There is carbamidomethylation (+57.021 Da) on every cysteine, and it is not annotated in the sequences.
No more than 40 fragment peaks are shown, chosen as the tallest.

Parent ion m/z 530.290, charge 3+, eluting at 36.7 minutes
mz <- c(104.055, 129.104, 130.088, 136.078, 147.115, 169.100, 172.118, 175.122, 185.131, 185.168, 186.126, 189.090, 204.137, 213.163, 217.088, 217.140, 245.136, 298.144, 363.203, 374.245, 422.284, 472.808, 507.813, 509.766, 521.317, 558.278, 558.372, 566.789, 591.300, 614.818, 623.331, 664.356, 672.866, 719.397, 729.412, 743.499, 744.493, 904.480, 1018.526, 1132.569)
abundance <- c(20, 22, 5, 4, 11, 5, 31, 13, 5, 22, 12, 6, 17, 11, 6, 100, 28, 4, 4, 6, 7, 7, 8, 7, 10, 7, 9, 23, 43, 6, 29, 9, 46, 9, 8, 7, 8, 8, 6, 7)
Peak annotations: [(175.122, "y1 +R"), (363.203, "y3 +ST"), (591.300, "y5 +PM"), (719.397, "y6 +K"), (904.480, "y8 +GQ"), (1018.526, "y9 +N"), (509.766, "y9++"), (1132.569, "y10 +N"), (566.789, "y10++"), (623.331, "y11++ +L"), (672.866, "y12++ +V"), (729.412, "y13++ +I"), (245.136, "b2 +MI"), (558.278, "y10-NH3++"), (614.818, "y11-NH3++"), (664.356, "y12-NH3++"), (217.140, "a2"), (185.168, "internal IV-CO"), (189.090, "internal ST"), (213.163, "internal IV"), (104.055, "immonium M")]
Shortlist:
1. MIVLNNGQKPMSTR (99%)
Calculated mass: 1587.8225 Da; Matched intensity: 69%; Bond coverage: 10 of 13; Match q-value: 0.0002; Species: Brochothrix thermosphacta; Order taken from the database: G7-Q8, P10-M11, S12-T13

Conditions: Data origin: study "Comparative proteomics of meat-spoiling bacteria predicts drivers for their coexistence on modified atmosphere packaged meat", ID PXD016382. Sample conditions: material: bacterial cells; medium: meat simulation medium; time: exponential growth phase. Proteins were digested with trypsin. Mass spectrometer Q Exactive HF-X, fragmentation HCD.